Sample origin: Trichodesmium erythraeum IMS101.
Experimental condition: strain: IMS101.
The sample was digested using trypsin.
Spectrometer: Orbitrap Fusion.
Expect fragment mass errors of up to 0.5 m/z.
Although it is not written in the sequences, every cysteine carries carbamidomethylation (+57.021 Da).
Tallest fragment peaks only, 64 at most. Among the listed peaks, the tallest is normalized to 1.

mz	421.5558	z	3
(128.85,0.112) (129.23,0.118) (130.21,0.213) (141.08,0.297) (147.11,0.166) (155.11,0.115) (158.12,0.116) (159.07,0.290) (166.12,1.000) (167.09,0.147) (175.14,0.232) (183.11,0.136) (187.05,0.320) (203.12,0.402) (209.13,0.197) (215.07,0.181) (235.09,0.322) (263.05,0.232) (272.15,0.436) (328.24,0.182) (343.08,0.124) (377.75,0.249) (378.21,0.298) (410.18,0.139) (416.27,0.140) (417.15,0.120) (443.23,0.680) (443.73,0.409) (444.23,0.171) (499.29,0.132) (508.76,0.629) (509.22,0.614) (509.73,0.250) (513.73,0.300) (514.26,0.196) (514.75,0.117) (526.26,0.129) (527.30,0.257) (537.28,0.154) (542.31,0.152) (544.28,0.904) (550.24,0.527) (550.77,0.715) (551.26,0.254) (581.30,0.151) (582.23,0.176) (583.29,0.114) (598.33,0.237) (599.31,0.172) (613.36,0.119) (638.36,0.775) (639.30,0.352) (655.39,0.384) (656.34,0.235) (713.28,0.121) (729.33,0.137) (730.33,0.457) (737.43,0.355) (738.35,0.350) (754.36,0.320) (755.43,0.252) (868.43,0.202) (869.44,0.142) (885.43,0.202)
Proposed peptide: VM(+15.99)MMVGGLRPR
Confidence: strong
Modifications: oxidation on M2 | Chemical formula: C52H95N17O13S3 | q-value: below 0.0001 | Protein match: Nitrogenase protein alpha chain (nifD, O84929) | Taxon: Trichodesmium erythraeum | Neutral mass: 1261.646 Da | Residues whose order the peaks leave open: G7-R9
What each peak is: 158.12 (y1-NH3) | 175.14 (y1) | 272.15 (y2) | 328.24 (y6++) | 377.75 (y7++) | 378.21 (b3) | 443.23 (y8++) | 508.76 (y9++) | 582.23 (y10++) | 598.33 (y5) | 655.39 (y6) | 754.36 (y7) | 885.43 (y8)